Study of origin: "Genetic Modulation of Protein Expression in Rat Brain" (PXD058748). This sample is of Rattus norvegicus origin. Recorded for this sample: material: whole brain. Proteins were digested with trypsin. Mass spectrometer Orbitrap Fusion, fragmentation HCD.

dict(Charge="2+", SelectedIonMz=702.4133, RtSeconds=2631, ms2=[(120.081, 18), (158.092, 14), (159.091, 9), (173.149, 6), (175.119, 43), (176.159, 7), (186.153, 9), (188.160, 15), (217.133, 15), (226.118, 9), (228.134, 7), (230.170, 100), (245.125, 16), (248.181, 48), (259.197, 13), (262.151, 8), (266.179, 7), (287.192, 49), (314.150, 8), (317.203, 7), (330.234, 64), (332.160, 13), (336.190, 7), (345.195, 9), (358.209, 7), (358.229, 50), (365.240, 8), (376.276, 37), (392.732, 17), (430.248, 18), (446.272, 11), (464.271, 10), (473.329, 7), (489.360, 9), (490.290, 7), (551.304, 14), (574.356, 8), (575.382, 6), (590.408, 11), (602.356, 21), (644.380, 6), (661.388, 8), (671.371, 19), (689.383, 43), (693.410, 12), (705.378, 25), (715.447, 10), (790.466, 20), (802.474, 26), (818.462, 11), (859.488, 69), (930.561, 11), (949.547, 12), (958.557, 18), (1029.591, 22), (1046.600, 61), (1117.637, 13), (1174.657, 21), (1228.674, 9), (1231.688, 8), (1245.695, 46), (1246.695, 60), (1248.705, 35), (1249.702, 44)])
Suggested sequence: [TMT6plex]-GAPFSLGVALSR
Confidence in the match: secure
Competing matches: nothing close
PTMs: a TMT 6/10/11-plex tag on the N-terminus | Calculated mass: 1402.8135 Da | Error: -1.1 ppm | Cleavages seen: 11 of 11 | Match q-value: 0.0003 | Species: Rattus norvegicus | Neutral mass: 1402.812 Da
Peak labels:
ion	m/z
imm(F)	120.081
y(1)-NH3	158.092
y(1)	175.119
int(GVA)	228.134
intact tag	230.170
y(2)-NH3	245.125
a(1)	259.197
y(2)	262.151
b(1)	287.192
int(PFS-H2O)	314.150
a(2)	330.234
int(PFS)	332.160
y(3)-NH3	358.209
b(2)	358.229
y(4)	446.272
a(4)	574.356
b(4)	602.356
a(5)	661.388
b(5)-H2O	671.371
b(5)	689.383
parent-H2O^2	693.410
y(7)	715.447
b(6)	802.474
b(7)	859.488
a(8)	930.561
y(9)	949.547
b(8)	958.557
b(9)	1029.591
y(10)	1046.600
y(11)	1117.637